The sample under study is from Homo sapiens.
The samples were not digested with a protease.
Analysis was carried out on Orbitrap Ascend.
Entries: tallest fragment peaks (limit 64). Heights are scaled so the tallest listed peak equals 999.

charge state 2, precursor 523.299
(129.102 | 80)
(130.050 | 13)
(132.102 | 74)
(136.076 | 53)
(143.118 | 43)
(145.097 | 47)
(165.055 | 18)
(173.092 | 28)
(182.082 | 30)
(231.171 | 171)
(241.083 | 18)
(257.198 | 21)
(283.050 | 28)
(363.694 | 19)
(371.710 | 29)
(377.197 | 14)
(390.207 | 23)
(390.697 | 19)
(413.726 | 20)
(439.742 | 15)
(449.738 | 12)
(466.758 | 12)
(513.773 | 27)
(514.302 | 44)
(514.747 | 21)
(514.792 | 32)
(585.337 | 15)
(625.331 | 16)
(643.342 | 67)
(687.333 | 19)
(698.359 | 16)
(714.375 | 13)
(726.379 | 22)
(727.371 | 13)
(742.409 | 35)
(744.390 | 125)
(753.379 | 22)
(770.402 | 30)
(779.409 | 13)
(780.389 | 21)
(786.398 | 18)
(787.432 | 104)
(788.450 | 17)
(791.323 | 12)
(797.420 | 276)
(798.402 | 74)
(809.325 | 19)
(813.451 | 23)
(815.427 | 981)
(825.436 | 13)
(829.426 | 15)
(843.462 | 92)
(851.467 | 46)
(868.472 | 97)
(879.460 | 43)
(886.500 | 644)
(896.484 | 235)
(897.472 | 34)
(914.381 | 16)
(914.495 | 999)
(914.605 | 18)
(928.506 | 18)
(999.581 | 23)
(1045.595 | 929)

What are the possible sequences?
1) KKQEETAVL	near certain

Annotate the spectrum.
132.102 [y1]; 231.171 [y2]; 257.198 [b2]; 514.302 [b4]; 643.342 [b5]; 744.390 [b6]; 815.427 [b7]; 914.495 [b8]; 625.331 [b5-H2O]; 726.379 [b6-H2O]; 363.694 [b6-H2O++]; 797.420 [b7-H2O]; 798.402 [b7-NH3]; 896.484 [b8-H2O]; 897.472 [b8-NH3]; 787.432 [a7]; 886.500 [a8]; 1045.595 [prec]; 145.097 [internal TA-CO]; 173.092 [internal TA]